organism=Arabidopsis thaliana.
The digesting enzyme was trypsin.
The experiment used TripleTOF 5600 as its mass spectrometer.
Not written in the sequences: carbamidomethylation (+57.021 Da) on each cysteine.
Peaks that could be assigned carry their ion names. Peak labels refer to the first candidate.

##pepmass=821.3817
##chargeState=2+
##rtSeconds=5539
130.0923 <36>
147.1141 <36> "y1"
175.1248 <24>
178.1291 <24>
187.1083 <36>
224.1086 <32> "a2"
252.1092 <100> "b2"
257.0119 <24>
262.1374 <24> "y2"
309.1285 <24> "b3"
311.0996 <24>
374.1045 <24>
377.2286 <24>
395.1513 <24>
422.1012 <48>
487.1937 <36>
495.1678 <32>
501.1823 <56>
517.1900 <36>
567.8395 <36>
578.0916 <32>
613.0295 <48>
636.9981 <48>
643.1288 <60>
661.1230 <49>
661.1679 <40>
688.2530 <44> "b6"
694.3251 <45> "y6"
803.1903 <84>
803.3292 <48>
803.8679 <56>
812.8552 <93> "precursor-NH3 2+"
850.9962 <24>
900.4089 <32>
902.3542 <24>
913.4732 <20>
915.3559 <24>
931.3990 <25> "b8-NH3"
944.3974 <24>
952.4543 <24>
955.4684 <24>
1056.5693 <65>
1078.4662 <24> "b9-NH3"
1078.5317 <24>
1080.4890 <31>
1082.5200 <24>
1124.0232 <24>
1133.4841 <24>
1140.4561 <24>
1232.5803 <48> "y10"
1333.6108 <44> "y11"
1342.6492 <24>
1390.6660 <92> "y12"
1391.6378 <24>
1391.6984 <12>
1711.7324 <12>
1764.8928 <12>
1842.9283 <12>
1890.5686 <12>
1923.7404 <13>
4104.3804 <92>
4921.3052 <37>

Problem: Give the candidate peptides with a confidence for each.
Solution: NHGTYDFIFVDADK
Posterior probability: 99%
Also possible: none found

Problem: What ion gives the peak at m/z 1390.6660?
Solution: The signal at m/z 1390.6660 corresponds to y12, namely the last 12 residues (GTYDFIFVDADK), charge 1+.

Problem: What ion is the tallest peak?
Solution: The ion b2 gives the peak at m/z 252.1092; it corresponds to the first 2 residues (NH), charge 1+.

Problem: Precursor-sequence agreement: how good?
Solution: Referenced to the computed m/z of 821.3808, the error is +1.1 ppm.